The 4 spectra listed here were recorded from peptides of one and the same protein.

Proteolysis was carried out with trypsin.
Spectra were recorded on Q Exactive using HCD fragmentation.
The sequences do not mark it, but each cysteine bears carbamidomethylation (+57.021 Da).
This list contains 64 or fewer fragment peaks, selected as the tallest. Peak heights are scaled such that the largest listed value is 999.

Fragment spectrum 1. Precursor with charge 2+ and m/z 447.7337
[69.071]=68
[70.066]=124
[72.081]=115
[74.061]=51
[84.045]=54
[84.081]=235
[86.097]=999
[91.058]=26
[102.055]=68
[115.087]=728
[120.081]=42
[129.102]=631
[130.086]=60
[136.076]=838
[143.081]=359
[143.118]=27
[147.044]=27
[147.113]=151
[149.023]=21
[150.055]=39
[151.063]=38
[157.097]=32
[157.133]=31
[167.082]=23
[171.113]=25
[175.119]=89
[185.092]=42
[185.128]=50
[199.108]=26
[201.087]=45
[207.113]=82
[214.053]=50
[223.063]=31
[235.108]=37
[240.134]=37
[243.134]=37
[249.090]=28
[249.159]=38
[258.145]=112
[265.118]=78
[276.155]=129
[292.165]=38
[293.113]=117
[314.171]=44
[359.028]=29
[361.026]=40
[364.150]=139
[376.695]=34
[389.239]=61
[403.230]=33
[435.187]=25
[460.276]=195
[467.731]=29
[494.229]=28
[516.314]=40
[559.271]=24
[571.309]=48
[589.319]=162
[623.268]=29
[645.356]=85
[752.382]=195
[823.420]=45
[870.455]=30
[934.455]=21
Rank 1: AAYEALEK
Estimated confidence: 99%
Other candidates: none in contention
Peak identities: 86.097: imm L/I | 136.076: imm Y | 115.087: a2 | 129.102: y1-H2O | 143.081: b2 | 84.081: imm K-NH3 | 460.276: y4 | 752.382: y6 | 589.319: y5 | 147.113: y1 | 364.150: AYE internal | 276.155: y2 | 293.113: YE internal | 258.145: y2-H2O | 207.113: AY-CO internal | 265.118: YE-CO internal | 102.055: imm E | 389.239: y3 | 130.086: y1-NH3 | 84.045: imm E-H2O | 185.128: AL internal | 571.309: y5-H2O | 201.087: EA internal | 823.420: y7 | 314.171: EAL internal | 235.108: AY internal | 243.134: LE internal | 376.695: y6++ | 157.133: AL-CO internal | 435.187: b4

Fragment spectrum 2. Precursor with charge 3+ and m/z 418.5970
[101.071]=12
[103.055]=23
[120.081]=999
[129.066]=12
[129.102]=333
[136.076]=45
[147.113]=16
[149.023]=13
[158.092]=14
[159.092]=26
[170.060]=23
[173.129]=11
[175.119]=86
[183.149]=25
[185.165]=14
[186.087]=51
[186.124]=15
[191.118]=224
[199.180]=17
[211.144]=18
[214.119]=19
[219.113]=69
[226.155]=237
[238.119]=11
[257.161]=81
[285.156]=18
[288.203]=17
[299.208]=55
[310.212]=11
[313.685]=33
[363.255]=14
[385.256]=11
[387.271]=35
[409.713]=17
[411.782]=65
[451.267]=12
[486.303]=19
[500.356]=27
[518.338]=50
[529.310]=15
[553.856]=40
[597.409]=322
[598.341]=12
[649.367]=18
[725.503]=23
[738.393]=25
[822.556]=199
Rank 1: FAGGVPKPIVLR
Estimated confidence: 99%
Other candidates: none in contention
Peak identities: 120.081: imm F | 597.409: y5 | 226.155: PK internal | 191.118: a2 | 822.556: y7 | 175.119: y1 | 219.113: b2 | 411.782: y7++ | 299.208: y5++ | 186.087: AGG internal | 518.338: y10++ | 553.856: y11++ | 387.271: y3 | 500.356: y4 | 183.149: PI-CO internal | 725.503: y6 | 214.119: GGV internal | 211.144: PI internal | 285.156: AGGV internal | 288.203: y2 | 158.092: y1-NH3 | 363.255: y6++ | 129.066: AG internal | 101.071: AG-CO internal | 310.212: PIV internal

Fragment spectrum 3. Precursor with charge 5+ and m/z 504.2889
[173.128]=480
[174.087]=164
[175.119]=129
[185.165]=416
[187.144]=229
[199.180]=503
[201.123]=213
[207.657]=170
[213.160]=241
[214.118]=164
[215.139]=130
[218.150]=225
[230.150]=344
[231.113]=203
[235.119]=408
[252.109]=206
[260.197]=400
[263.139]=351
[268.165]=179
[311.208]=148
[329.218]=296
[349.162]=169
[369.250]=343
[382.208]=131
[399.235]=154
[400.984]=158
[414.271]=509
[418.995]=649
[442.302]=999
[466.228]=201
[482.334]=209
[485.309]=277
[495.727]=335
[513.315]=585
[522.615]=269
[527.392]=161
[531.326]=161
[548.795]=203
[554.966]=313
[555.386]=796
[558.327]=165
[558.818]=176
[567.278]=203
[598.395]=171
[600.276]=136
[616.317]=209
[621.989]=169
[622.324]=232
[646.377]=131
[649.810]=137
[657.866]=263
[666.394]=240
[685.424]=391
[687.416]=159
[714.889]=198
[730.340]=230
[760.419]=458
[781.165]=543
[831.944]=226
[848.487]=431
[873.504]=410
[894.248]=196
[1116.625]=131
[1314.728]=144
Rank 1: TKVIIVNSPHNPTGSVLNKEELK
Estimated confidence: 99%
Other candidates: none in contention
Peak identities: 442.302: b4 | 555.386: b5 | 760.419: y6 | 873.504: y7 | 260.197: y2 | 230.150: b2 | 554.966: y15+++ | 329.218: b3 | 522.615: y14+++ | 657.866: y12++ | 622.324: y17+++ M+1 | 831.944: y15++ | 714.889: y13++ | 558.818: y10++ | 621.989: y17+++ | 349.162: PHN internal | 527.392: a5 | 311.208: b3-H2O | 1314.728: y12 | 1116.625: y10 | 646.377: y5

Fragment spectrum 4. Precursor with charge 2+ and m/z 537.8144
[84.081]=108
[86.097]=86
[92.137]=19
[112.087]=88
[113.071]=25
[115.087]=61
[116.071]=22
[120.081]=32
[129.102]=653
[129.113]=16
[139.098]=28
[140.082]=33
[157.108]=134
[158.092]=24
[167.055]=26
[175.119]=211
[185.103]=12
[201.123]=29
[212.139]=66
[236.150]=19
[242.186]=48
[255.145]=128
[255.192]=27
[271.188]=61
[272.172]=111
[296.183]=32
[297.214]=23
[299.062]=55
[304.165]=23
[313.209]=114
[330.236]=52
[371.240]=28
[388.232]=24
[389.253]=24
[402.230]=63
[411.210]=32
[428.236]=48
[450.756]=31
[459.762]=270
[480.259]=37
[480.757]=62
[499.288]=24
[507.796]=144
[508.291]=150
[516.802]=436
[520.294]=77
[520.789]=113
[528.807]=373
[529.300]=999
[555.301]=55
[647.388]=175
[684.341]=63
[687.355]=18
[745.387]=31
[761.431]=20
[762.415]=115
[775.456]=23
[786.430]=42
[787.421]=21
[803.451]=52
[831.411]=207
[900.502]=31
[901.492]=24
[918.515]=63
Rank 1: RRDYIVPR
Estimated confidence: 99%
Other candidates: none in contention
Peak identities: 529.300: parent-NH3++ | 528.807: parent-H2O++ | 459.762: y7++ | 175.119: y1 | 647.388: y5 | 157.108: y1-H2O | 255.145: y2-NH3 | 762.415: y6 | 313.209: b2 | 272.172: y2 | 112.087: imm R-NH3 | 86.097: imm L/I | 402.230: b6++ | 918.515: y7 | 803.451: b6 | 428.236: b3 | 786.430: b6-NH3 | 411.210: b3-NH3 | 296.183: b2-NH3 | 745.387: y6-NH3 | 450.756: b7++ | 900.502: b7 | 371.240: y3 | 158.092: y1-NH3 | 901.492: y7-NH3 | 775.456: a6 | 687.355: b5-NH3 | 129.113: a1
Probably mixed in: LKFESGVHR [z=2] - 242.186: b2 | 389.253: b3 | 555.301: y5 | 684.341: y6 | 831.411: y7

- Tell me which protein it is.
  Aminotransferase (COPRO5265_1194, B5Y9Q5, Coprothermobacter proteolyticus).

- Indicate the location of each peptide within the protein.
  AAYEALEK (52-59), FAGGVPKPIVLR (134-145), TKVIIVNSPHNPTGSVLNKEELK (165-187), RRDYIVPR (299-306).

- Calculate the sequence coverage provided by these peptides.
  Residue count: 51 covered of 391 total (13%).